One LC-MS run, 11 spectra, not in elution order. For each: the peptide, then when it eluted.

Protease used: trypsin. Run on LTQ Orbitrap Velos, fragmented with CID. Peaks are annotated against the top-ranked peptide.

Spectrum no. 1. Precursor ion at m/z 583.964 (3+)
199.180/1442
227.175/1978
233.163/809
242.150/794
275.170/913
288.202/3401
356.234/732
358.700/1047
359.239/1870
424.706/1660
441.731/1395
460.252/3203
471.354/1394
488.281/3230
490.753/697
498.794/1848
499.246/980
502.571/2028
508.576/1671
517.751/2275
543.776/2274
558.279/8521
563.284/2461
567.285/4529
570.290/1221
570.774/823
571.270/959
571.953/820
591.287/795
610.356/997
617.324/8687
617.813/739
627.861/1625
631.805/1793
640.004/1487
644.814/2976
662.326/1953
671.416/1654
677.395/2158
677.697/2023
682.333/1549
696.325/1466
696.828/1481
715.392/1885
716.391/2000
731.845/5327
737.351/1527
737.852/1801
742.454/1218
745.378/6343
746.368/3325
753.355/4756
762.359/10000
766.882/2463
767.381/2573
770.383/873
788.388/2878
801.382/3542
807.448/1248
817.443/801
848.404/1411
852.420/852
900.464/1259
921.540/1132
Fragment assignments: [(199.180, "a2"), (227.175, "b2"), (288.202, "y2"), (358.700, "y6^2"), (359.239, "y3"), (488.281, "y4"), (490.753, "y8^2"), (508.576, "y14^3"), (570.774, "y10^2"), (610.356, "b6"), (617.324, "y5"), (716.391, "y6"), (753.355, "b8-17"), (762.359, "y14^2"), (770.383, "b8"), (817.443, "y7")]
Best candidate: ILPNTAGCYTVEEALR (99%)
Recorded at 74.3 min

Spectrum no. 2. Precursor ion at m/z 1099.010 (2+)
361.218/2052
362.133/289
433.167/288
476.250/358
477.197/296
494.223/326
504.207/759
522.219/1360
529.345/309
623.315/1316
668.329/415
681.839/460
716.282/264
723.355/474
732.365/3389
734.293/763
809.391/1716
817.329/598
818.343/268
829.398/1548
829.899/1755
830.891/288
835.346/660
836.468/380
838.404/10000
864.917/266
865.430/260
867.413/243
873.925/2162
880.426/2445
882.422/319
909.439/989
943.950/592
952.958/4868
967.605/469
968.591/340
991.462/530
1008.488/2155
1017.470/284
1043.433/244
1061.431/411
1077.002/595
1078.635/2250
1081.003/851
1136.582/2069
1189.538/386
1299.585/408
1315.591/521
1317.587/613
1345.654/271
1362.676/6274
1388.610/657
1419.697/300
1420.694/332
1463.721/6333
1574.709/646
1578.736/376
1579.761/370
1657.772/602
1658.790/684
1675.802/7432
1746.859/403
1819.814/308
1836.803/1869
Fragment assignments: [(361.218, "y3"), (362.133, "b3-18"), (433.167, "b4-18"), (476.250, "y4"), (494.223, "a5"), (504.207, "b5-18"), (522.219, "b5"), (623.315, "y5"), (681.839, "y11^2"), (716.282, "b7-18"), (723.355, "y12-18^2"), (732.365, "y12^2"), (734.293, "b7"), (809.391, "y6"), (817.329, "b8-18"), (829.398, "y14-18^2"), (829.899, "y14-17^2"), (835.346, "b8"), (838.404, "y14^2"), (864.917, "y15-18^2"), (873.925, "y15^2"), (880.426, "y7"), (909.439, "y16^2"), (943.950, "y17-18^2"), (952.958, "y17^2"), (991.462, "y8-17"), (1008.488, "y8"), (1017.470, "y18^2"), (1043.433, "b10-18"), (1061.431, "b10"), (1136.582, "y9"), (1189.538, "b11"), (1299.585, "b12-18"), (1317.587, "b12"), (1345.654, "y11-17"), (1362.676, "y11"), (1388.610, "b13"), (1463.721, "y12"), (1574.709, "b14"), (1578.736, "y13"), (1657.772, "y14-18"), (1658.790, "y14-17"), (1675.802, "y14"), (1746.859, "y15"), (1836.803, "b16")]
Best candidate: YESAAPDTPEKQAWFDSVR (99%)
Recorded at 63.1 min

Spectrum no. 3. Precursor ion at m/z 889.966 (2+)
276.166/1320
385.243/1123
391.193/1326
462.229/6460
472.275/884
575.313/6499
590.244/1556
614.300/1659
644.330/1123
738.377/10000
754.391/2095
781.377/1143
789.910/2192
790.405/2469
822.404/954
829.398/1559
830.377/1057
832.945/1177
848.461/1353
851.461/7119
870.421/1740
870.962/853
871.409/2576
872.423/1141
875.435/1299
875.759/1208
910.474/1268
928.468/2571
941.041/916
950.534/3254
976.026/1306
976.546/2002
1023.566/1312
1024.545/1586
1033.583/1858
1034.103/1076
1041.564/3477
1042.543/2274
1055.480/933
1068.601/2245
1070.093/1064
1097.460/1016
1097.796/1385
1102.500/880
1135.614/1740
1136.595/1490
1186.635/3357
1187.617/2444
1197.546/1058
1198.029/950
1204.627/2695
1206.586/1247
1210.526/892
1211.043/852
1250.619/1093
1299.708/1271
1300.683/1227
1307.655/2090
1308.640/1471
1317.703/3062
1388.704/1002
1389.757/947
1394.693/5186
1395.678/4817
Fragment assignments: [(276.166, "y2"), (385.243, "b4"), (391.193, "y3"), (462.229, "y4"), (472.275, "b5"), (575.313, "y5"), (644.330, "b7"), (738.377, "y6"), (754.391, "y14^2"), (789.910, "y15^2"), (790.405, "y15^2+i"), (829.398, "b9"), (851.461, "y7"), (910.474, "b10-18"), (928.468, "b10"), (950.534, "y8"), (1041.564, "b11"), (1135.614, "y10"), (1204.627, "b12"), (1250.619, "y11"), (1299.708, "b13-18"), (1300.683, "b13-17"), (1307.655, "y12"), (1317.703, "b13"), (1394.693, "y13")]
Best candidate: SLAISGDGQVLYIADTR (99%)
Recorded at 1.0 min

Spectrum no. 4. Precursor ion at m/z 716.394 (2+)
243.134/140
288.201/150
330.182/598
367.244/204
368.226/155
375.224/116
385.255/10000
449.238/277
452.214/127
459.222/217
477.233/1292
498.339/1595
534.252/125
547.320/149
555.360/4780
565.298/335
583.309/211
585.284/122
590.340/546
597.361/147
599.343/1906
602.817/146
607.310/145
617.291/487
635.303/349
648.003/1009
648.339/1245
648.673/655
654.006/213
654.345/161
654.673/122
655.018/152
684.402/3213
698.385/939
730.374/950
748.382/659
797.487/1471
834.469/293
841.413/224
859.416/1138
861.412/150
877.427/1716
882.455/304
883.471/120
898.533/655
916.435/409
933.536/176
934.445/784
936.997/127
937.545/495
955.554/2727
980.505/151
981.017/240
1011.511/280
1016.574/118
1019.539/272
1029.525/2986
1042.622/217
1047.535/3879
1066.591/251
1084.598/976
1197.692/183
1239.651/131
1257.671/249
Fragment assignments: [(243.134, "int. LE"), (288.201, "y2"), (330.182, "b3-18"), (367.244, "y3-18"), (368.226, "y3-17"), (385.255, "y3"), (449.238, "a4"), (459.222, "b4-18"), (477.233, "b4"), (498.339, "y4"), (534.252, "b5"), (555.360, "y5"), (590.340, "y11-18^2"), (599.343, "y11^2"), (607.310, "a6"), (617.291, "b6-18"), (635.303, "b6"), (684.402, "y6"), (730.374, "b7-18"), (748.382, "b7"), (797.487, "y7"), (859.416, "b8-18"), (877.427, "b8"), (898.533, "y8"), (916.435, "b9-18"), (934.445, "b9"), (937.545, "y9-18"), (955.554, "y9"), (1019.539, "a10"), (1029.525, "b10-18"), (1047.535, "b10"), (1066.591, "y10-18"), (1084.598, "y10"), (1239.651, "b12-18"), (1257.671, "b12")]
Best candidate: FSLEGTLEGLPLR (99%)
Recorded at 91.0 min

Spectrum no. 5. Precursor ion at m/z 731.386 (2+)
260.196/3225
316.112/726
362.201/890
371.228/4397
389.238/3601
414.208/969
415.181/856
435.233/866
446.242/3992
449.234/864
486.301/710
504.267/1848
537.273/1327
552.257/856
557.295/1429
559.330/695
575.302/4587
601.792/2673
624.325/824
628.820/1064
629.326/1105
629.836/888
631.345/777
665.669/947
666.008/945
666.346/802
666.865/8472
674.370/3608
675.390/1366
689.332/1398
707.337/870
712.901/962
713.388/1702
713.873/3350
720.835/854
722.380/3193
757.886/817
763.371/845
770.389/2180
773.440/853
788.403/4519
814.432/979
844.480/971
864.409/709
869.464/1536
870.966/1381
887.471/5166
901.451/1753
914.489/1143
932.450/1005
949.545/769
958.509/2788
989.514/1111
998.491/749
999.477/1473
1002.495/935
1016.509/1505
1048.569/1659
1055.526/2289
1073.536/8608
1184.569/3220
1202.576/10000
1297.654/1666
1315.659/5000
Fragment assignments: [(260.196, "y2"), (316.112, "int. ADE"), (371.228, "y3-18"), (389.238, "y3"), (414.208, "b4"), (415.181, "int. VADE"), (435.233, "b9-18^2"), (504.267, "y4"), (537.273, "b11^2"), (557.295, "y5-18"), (575.302, "y5"), (601.792, "b12^2"), (631.345, "y12^2"), (666.865, "y13^2"), (674.370, "y6"), (689.332, "b7"), (722.380, "precursor-18^2"), (770.389, "b8-18"), (773.440, "y7"), (788.403, "b8"), (844.480, "y8"), (869.464, "b9-18"), (887.471, "b9"), (958.509, "b10"), (1048.569, "y10"), (1055.526, "b11-18"), (1073.536, "b11"), (1184.569, "b12-18"), (1202.576, "b12"), (1297.654, "b13-18"), (1315.659, "b13")]
Best candidate: EAGRGFAVVADEIK (99%)
Recorded at 60.5 min

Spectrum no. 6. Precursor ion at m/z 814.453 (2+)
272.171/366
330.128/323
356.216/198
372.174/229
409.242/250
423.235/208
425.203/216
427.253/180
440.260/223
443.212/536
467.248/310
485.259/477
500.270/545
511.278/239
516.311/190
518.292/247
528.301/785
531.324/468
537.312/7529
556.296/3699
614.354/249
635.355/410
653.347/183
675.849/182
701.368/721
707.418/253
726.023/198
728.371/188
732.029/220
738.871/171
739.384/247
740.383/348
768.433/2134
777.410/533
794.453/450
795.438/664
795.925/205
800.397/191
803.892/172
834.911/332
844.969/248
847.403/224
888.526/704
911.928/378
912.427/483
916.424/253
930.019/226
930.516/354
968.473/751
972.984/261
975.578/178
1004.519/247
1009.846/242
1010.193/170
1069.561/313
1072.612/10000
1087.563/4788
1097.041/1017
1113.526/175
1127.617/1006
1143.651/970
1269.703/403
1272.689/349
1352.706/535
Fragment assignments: [(330.128, "int. EEA"), (356.216, "b3"), (372.174, "int. LEE"), (443.212, "int. LEEA"), (467.248, "b4-18"), (485.259, "b4"), (528.301, "y10-17^2"), (531.324, "y5"), (556.296, "b5"), (653.347, "b6"), (701.368, "y13^2"), (740.383, "b7"), (888.526, "y8"), (1072.612, "y10"), (1143.651, "y11"), (1272.689, "y12")]
Best candidate: LLEEAPSPFITAALR (99%)
Recorded at 83.2 min

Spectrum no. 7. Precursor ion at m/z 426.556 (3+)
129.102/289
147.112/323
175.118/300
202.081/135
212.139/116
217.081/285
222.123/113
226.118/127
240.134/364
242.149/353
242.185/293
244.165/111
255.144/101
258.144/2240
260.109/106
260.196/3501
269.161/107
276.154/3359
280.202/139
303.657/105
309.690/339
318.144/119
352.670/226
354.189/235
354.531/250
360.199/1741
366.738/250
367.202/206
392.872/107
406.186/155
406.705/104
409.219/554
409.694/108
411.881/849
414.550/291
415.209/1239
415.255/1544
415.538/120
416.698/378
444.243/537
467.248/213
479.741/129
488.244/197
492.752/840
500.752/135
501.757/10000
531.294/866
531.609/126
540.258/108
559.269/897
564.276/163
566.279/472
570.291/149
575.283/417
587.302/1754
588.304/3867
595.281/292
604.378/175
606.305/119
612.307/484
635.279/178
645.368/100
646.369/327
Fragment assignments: [(129.102, "y1-18"), (147.112, "y1"), (217.081, "b2"), (258.144, "y2-18"), (276.154, "y2"), (303.657, "y5^2"), (354.531, "y9^3"), (360.199, "y6^2"), (392.872, "y10^3"), (444.243, "b4"), (467.248, "y8^2"), (492.752, "b9-18^2"), (501.757, "b9^2"), (531.294, "y9^2"), (559.269, "b5"), (566.279, "b10^2"), (606.305, "y5")]
Best candidate: TDKVDLSKDEK (99%)
Recorded at 28.7 min

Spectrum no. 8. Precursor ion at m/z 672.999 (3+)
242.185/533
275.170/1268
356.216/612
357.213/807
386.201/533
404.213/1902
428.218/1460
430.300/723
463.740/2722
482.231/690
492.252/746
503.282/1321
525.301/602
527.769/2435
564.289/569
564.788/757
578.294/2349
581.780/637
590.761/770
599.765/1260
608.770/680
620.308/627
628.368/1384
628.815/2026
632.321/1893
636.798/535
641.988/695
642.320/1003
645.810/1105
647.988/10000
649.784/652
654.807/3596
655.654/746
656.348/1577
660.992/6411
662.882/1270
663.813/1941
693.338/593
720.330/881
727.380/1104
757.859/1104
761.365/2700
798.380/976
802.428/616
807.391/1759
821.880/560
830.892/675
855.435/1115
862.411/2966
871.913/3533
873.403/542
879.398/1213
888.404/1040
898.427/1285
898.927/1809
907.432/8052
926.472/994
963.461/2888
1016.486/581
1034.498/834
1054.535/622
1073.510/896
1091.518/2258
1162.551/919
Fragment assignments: [(242.185, "b2"), (275.170, "y3"), (357.213, "b3"), (386.201, "y4-18"), (404.213, "y4"), (428.218, "b8^2"), (463.740, "b9^2"), (482.231, "y9^2"), (492.252, "b10^2"), (503.282, "y5"), (525.301, "b5"), (527.769, "b11^2"), (578.294, "b12^2"), (581.780, "y12^2"), (620.308, "b13-17^2"), (628.815, "b13^2"), (632.321, "y6"), (645.810, "y13^2"), (693.338, "b14^2"), (727.380, "b7"), (757.859, "b15^2"), (761.365, "y7"), (798.380, "b16-18^2"), (807.391, "b16^2"), (821.880, "y17-18^2"), (830.892, "y17^2"), (855.435, "b8"), (862.411, "y8"), (871.913, "b17^2"), (879.398, "y18-18^2"), (888.404, "y18^2"), (898.427, "b18-18^2"), (898.927, "b18-17^2"), (907.432, "b18^2"), (926.472, "b9"), (963.461, "y9"), (1016.486, "y10-18"), (1034.498, "y10"), (1054.535, "b11"), (1073.510, "y11-18"), (1091.518, "y11"), (1162.551, "y12")]
Best candidate: LKDPAMAQAGATTEEVEAKG (99%)
Recorded at 50.6 min

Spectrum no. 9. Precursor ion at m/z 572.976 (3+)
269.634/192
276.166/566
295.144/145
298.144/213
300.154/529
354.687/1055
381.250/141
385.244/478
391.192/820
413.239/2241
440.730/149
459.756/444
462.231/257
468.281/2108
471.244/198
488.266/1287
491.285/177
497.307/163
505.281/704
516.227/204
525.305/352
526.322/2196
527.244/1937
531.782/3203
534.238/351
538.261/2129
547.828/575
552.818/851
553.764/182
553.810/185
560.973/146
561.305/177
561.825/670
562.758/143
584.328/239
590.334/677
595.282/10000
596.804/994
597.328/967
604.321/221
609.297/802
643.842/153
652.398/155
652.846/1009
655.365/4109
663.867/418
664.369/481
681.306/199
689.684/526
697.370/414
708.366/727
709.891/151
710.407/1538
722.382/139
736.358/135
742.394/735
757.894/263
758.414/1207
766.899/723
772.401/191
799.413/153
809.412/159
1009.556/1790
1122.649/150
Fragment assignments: [(269.634, "y4^2"), (276.166, "y2"), (298.144, "y5^2"), (300.154, "b3"), (354.687, "y6^2"), (381.250, "int. GPLL"), (385.244, "a4"), (391.192, "y3"), (413.239, "b4"), (459.756, "y8^2"), (471.244, "int. DILE"), (488.266, "y9^2"), (526.322, "b5"), (531.782, "y10^2"), (538.261, "y4"), (595.282, "y5"), (643.842, "y12-18^2"), (652.846, "y12^2"), (655.365, "b6"), (708.366, "y6"), (742.394, "b7"), (757.894, "y14-18^2"), (766.899, "y14^2"), (799.413, "b8"), (1009.556, "b10")]
Best candidate: ALDILESGPLLGFDTR (99%)
Recorded at 96.7 min

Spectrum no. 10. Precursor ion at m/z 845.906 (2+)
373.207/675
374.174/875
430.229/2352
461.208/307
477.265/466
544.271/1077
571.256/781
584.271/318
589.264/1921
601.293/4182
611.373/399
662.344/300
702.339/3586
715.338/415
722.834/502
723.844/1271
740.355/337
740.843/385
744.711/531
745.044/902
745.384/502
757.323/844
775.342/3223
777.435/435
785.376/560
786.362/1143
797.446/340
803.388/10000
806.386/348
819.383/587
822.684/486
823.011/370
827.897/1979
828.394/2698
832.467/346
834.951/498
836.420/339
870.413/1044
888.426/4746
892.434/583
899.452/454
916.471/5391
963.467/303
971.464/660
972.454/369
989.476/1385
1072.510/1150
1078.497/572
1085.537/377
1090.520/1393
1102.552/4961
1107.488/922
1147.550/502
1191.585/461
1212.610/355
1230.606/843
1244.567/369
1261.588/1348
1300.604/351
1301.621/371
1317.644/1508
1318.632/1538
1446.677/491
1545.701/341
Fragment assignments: [(373.207, "y3"), (374.174, "b3"), (430.229, "y4"), (461.208, "b4"), (544.271, "y5"), (571.256, "b5-18"), (584.271, "y6-17"), (589.264, "b5"), (601.293, "y6"), (702.339, "y7"), (715.338, "y13-17^2"), (723.844, "y13^2"), (775.342, "b6"), (785.376, "y8-18"), (786.362, "y8-17"), (803.388, "y8"), (870.413, "b7-18"), (888.426, "b7"), (899.452, "y9-17"), (916.471, "y9"), (971.464, "b8-18"), (972.454, "b8-17"), (989.476, "b8"), (1072.510, "b9-18"), (1090.520, "b9"), (1102.552, "y10"), (1147.550, "b10"), (1230.606, "y11"), (1244.567, "b11-17"), (1261.588, "b11"), (1300.604, "b12-18"), (1317.644, "y12"), (1446.677, "y13")]
Best candidate: MLESQWITTGNGPEK (99%)
Recorded at 63.0 min

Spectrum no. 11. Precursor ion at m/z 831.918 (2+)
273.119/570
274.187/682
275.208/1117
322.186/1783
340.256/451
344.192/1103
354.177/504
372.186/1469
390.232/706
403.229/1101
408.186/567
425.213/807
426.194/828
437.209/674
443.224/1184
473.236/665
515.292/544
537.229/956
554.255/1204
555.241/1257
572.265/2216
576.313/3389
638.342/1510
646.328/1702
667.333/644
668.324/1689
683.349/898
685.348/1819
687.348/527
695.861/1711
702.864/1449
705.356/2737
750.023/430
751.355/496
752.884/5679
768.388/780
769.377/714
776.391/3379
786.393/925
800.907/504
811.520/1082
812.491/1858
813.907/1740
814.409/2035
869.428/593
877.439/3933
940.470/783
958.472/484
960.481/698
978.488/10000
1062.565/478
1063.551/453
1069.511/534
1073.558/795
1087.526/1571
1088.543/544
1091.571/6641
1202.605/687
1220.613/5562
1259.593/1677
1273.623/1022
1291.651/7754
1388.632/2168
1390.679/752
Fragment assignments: [(273.119, "b3"), (275.208, "y2"), (344.192, "a4"), (354.177, "b4-18"), (372.186, "b4"), (390.232, "y3"), (425.213, "b5-18"), (426.194, "b5-17"), (443.224, "b5"), (554.255, "b6-18"), (555.241, "b6-17"), (572.265, "b6"), (576.313, "y4"), (646.328, "y11^2"), (667.333, "b7-18"), (668.324, "b7-17"), (685.348, "b7"), (687.348, "y5-18"), (695.861, "y12^2"), (705.356, "y5"), (752.884, "y13^2"), (768.388, "b8-18"), (769.377, "b8-17"), (776.391, "y6"), (786.393, "b8"), (869.428, "b9-18"), (877.439, "y7"), (940.470, "b10-18"), (960.481, "y8-18"), (978.488, "y8"), (1069.511, "b11-18"), (1073.558, "y9-18"), (1087.526, "b11"), (1091.571, "y9"), (1202.605, "y10-18"), (1220.613, "y10"), (1291.651, "y11"), (1388.632, "b13")]
Best candidate: SANVAEITTAEWDKK (99%)
Recorded at 58.9 min